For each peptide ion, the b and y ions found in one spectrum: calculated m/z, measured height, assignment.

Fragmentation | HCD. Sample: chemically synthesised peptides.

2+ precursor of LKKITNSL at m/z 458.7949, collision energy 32
132.102,62 "y1+"
219.134,83 "y2+"
242.186,39 "b2+"
333.177,7 "y3+"
349.732,5 "b6++"
370.281,21 "b3+"
393.248,28 "b7++"
402.253,27 "y7++"
434.225,13 "y4+"
483.365,30 "b4+"
547.309,5 "y5+"
584.413,17 "b5+"
675.404,100 "y6+"
698.456,21 "b6+"
785.488,30 "b7+"
803.499,68 "y7+"

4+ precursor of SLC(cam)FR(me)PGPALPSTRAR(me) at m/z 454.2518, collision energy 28
201.123,5 "b2+"
351.206,4 "y6++"
436.262,3 "y12+++"
443.267,1 "y8++"
485.284,21 "y13+++"
491.793,1 "y9++"
520.304,1 "y10++"
538.628,100 "y14+++"
568.830,6 "y11++"
576.323,6 "y15+++"
701.405,2 "y6+"

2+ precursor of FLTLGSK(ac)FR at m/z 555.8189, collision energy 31
175.119,3 "y1+"
261.160,33 "b2+"
322.187,4 "y2+"
362.207,17 "b3+"
375.219,4 "y6++"
425.743,1 "y7++"
492.293,4 "y3+"
579.325,14 "y4+"
636.346,99 "y5+"
749.430,40 "y6+"
850.478,100 "y7+"
963.562,5 "y8+"

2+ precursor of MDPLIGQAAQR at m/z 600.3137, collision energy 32
175.119,7 "y1+"
247.075,9 "b2+"
303.178,3 "y2+"
344.127,13 "b3+"
374.215,5 "y3+"
445.252,9 "y4+"
457.212,10 "b4+"
477.280,41 "y9++"
570.296,6 "b5+"
573.310,8 "y5+"
630.332,100 "y6+"
743.416,69 "y7+"
856.500,17 "y8+"
953.553,19 "y9+"
1068.580,3 "y10+"

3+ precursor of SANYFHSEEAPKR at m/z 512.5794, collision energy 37
159.076,41 "b2+"
175.119,38 "y1+"
200.637,8 "y3++"
236.156,5 "y4++"
273.119,7 "b3+"
303.214,4 "y2+"
400.267,30 "y3+"
408.714,3 "y7++"
436.183,2 "b4+"
471.304,33 "y4+"
477.244,60 "y8++"
550.778,20 "y9++"
600.346,22 "y5+"
632.309,9 "y10++"
681.310,7 "b12++"
689.331,13 "y11++"
724.849,3 "y12++"
729.389,25 "y6+"
816.421,100 "y7+"
953.480,39 "y8+"
1100.548,15 "y9+"
1263.612,1 "y10+"

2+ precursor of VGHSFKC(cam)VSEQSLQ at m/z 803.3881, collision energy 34
147.076,100 "y1+"
260.160,39 "y2+"
294.156,42 "b3+"
347.193,3 "y3+"
381.188,23 "b4+"
408.695,3 "b7++"
458.229,4 "b8++"
475.251,5 "y4+"
501.745,5 "b9++"
528.257,23 "b5+"
566.266,12 "b10++"
630.296,10 "b11++"
673.812,8 "b12++"
691.326,2 "y6+"
816.382,12 "b7+"
915.451,23 "b8+"
1002.483,13 "b9+"
1078.520,3 "y9+"
1131.525,16 "b10+"
1225.588,2 "y10+"
1259.584,10 "b11+"
1346.616,7 "b12+"
1459.700,3 "b13+"